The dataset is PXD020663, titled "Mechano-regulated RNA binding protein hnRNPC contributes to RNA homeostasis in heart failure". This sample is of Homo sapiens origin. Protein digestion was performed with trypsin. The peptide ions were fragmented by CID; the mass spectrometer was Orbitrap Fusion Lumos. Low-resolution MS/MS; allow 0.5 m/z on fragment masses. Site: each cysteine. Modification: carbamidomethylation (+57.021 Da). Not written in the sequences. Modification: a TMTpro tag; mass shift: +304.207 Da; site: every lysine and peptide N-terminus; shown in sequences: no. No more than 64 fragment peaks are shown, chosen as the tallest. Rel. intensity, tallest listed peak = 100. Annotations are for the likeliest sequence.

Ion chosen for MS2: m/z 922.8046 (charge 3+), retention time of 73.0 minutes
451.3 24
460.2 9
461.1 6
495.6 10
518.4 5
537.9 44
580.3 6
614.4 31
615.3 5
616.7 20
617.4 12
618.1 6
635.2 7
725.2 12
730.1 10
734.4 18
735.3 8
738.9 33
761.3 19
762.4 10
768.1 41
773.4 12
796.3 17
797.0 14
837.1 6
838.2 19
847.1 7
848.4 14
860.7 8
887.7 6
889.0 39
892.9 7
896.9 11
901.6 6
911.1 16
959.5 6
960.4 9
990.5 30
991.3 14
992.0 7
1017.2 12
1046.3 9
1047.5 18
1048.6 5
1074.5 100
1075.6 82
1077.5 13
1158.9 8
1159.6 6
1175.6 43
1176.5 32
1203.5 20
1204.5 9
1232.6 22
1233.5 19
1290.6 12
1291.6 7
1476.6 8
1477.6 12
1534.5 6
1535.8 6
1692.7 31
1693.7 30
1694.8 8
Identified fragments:
y1 +K: 451.3
y2 +Y: 614.4
y3 +F: 761.3
y6 +PSE: 1074.5
y6²⁺: 537.9
y7 +E: 1203.5
y8 +S: 1290.6
y10²⁺ +PF: 768.1
y11²⁺ +G: 796.3
y12²⁺ +Q: 860.7
y13²⁺ +G: 889.0
y16²⁺ +NAA: 1017.2
b3 +VCA: 635.2
b4 +V: 734.4
b5 +N: 848.4
b6²⁺ +A: 460.2
b7 +A: 990.5
b8 +G: 1047.5
b9 +Q: 1175.6
b10 +G: 1232.6
b10²⁺: 616.7
b12 +PF: 1476.6
b12²⁺: 738.9
b14 +SE: 1692.7
b14²⁺: 847.1
b18²⁺: 1077.5
y5-H2O: 959.5
b13-H2O²⁺: 773.4
y5-NH3 or y15²⁺: 960.4
y2 13C: 615.3
b4 13C: 735.3
y3 13C: 762.4
b7 13C: 991.3
b8 13C: 1048.6
y6 13C: 1075.6
b9 13C: 1176.5
y7 13C: 1204.5
b10 13C: 1233.5
y8 13C: 1291.6
b14 13C: 1693.7
Suggested sequence: VCAVNAAGQGPFSEPSEFYK 0.99
Mass error: -2.2 ppm; Intensity explained: 81%; Protein: Titin (TTN, Q8WZ42); Protein positions: 28067-28086; Species: Homo sapiens